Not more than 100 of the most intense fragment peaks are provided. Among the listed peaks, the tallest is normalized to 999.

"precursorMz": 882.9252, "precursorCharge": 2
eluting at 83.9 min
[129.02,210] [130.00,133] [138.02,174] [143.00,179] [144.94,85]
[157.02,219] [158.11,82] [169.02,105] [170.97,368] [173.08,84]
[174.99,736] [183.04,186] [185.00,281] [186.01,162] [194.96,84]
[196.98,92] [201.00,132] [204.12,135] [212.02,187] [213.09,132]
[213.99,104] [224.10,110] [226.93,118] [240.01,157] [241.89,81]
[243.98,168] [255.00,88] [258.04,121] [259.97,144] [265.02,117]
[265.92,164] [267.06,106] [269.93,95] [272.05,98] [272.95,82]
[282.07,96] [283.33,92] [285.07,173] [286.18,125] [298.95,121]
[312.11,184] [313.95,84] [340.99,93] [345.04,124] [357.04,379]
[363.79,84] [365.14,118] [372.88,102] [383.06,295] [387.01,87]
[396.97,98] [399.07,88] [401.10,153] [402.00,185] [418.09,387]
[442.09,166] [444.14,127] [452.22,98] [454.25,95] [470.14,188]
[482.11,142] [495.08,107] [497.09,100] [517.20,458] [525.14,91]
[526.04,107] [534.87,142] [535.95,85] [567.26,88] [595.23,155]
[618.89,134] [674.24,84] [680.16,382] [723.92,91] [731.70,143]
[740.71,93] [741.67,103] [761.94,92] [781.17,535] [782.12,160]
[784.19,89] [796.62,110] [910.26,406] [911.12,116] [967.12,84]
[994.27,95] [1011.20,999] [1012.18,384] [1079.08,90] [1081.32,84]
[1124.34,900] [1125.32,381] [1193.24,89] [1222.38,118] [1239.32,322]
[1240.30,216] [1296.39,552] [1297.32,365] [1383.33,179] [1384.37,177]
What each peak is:
| m/z | ion |
|---|---|
| 143.00 | a2 |
| 157.02 | y1-H2O |
| 170.97 | b2 |
| 174.99 | y1 |
| 285.07 | b3 |
| 365.14 | b4-NH3 |
| 418.09 | y3 |
| 517.20 | y4 |
| 526.04 | b6 |
| 680.16 | y5 |
| 740.71 | y13²⁺ |
| 781.17 | y6 |
| 782.12 | y6 isotope |
| 910.26 | y7 |
| 911.12 | y7 isotope |
| 1011.20 | y8 |
| 1012.18 | y8 isotope |
| 1124.34 | y9 |
| 1125.32 | y9 isotope |
| 1239.32 | y10 |
| 1240.30 | y10 isotope |
| 1296.39 | y11 |
| 1297.32 | y11 isotope |
| 1383.33 | y12 |
| 1384.37 | y12 isotope |
Top hit: VANPSGN(+0.98)LTETYVQDR (0.90)
Mods: deamidation on N7
Formula: C74H117N21O29
Theoretical neutral mass: 1763.8326 Da
Precursor error: +1.8 ppm
Explained intensity: 49%
Bond coverage: 13 of 15
Neutral mass: 1763.836 Da

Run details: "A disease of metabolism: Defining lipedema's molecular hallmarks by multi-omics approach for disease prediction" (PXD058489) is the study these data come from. The sample originates from Homo sapiens. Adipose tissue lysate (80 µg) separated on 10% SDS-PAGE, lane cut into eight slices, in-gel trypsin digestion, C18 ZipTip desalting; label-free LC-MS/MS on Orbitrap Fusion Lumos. Sample details: run type: fraction series; material: subcutaneous adipose tissue; fraction: gel slice 1. Digestion protease: trypsin. The mass spectrometer was Orbitrap Fusion Lumos. MS2 resolution: low (0.5 m/z tolerance).